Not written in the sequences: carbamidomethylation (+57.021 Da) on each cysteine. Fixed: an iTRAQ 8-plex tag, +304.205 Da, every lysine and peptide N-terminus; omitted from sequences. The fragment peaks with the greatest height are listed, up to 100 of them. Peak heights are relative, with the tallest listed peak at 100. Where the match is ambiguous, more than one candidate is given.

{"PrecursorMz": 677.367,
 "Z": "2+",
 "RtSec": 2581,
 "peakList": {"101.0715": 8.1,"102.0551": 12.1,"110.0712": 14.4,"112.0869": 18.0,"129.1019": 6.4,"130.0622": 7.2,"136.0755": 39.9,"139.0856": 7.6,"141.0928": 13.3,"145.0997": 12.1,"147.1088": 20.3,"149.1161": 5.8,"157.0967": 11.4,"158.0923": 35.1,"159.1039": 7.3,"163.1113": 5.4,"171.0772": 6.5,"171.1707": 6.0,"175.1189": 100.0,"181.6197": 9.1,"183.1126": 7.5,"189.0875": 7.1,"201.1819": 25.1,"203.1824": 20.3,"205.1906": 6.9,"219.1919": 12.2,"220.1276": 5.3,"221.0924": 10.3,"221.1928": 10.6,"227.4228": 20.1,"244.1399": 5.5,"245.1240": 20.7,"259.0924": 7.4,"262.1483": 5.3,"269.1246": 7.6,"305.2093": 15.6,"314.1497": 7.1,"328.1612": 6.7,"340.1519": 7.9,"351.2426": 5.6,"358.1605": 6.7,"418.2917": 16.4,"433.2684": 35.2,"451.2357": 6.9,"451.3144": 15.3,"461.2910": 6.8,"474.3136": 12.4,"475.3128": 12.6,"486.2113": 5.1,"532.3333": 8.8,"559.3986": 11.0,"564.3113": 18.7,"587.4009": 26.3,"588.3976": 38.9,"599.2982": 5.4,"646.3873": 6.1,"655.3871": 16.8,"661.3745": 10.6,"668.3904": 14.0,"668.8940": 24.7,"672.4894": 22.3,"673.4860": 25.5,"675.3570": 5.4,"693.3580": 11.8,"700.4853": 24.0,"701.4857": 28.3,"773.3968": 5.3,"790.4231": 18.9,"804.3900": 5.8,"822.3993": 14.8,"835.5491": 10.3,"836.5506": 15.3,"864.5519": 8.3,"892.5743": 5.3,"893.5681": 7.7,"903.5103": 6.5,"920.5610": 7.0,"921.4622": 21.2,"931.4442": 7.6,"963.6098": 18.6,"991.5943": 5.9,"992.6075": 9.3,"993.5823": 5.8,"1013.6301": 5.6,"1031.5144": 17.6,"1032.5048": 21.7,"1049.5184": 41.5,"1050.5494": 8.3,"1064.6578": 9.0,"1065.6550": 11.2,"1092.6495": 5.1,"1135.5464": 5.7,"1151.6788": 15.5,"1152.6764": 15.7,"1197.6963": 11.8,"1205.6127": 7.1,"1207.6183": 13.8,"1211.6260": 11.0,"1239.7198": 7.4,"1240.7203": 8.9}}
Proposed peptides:
* QVEELFER, 99%
PTMs: only the fixed ones; Calculated monoisotopic mass: 1352.7243 Da; Matched intensity: 27%; Backbone bonds with an ion: 6 of 7; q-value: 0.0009; Neutral mass: 1352.719 Da
Annotated peaks: imm(Q) 101.0715 | imm(E) 102.0551 | imm(R-NH3) 112.0869 | y1-NH3 158.0923 | y1 175.1189 | tag ion 305.2093 | internal VEE-H2O 340.1519 | internal VEE 358.1605 | b1 433.2684 | y3 451.2357 | b2 532.3333 | y4 564.3113 | b3 661.3745 | y5-H2O 675.3570 | y5 693.3580 | b4-NH3 773.3968 | b4 790.4231 | y6-H2O 804.3900 | y6 822.3993 | b5 903.5103 | y7 921.4622

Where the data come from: The biological source of the sample is Capra hircus. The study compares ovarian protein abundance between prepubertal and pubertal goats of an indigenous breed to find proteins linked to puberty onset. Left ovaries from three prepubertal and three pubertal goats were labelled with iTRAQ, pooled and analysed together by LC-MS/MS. Experimental condition: strain: Anhui white goat; material: ovary; itraq mix: prepubertal and pubertal ovaries. Proteins were subjected to digestion with trypsin. Measurements were performed with Q Exactive HF as the instrument.